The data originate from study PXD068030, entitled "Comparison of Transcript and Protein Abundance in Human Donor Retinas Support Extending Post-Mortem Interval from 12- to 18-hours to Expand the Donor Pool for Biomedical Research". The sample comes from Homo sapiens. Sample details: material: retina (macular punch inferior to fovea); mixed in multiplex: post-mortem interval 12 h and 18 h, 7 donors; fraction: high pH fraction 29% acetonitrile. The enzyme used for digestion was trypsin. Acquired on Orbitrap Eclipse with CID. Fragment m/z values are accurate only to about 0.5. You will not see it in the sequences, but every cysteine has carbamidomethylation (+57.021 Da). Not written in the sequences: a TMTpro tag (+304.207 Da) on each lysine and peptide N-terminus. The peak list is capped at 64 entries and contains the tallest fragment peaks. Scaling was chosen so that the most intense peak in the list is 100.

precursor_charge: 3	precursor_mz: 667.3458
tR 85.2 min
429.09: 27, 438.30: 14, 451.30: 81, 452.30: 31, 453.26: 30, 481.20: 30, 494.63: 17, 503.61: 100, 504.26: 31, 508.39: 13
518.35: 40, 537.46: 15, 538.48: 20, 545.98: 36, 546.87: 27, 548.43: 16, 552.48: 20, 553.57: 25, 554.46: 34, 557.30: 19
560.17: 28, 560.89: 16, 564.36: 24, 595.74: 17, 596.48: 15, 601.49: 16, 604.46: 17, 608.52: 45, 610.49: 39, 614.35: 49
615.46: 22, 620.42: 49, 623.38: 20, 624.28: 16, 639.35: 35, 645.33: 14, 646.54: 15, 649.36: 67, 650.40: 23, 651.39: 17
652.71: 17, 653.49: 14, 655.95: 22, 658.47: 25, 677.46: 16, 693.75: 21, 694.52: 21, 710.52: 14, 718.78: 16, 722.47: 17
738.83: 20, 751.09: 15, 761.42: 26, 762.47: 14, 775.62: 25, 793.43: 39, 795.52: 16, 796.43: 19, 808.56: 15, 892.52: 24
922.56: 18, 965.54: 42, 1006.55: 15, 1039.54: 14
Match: WTSENIGFFGGDPLR
Probability: 0.90
PTMs: only the fixed ones
Molecular formula: C86[13C]7H135N21[15N]2O26
Calculated mass: 1999.0124 Da
Mass error: +1.6 ppm
Intensity explained: 19%
Protein match: Neuroligin-1 (NLGN1, Q8N2Q7)
Neutral mass: 1999.016 Da
Residues the ladder does not order: W1-N5, G7-F8, D12-R15
Fragment ions:
614.35  y6
620.42  b8++
965.54  y9
761.42  y7
564.36  a2
615.46  y6 isotope
557.30  y5
922.56  b5
722.47  b10++
751.09  b11++
808.56  b12++ or b4
762.47  y7 isotope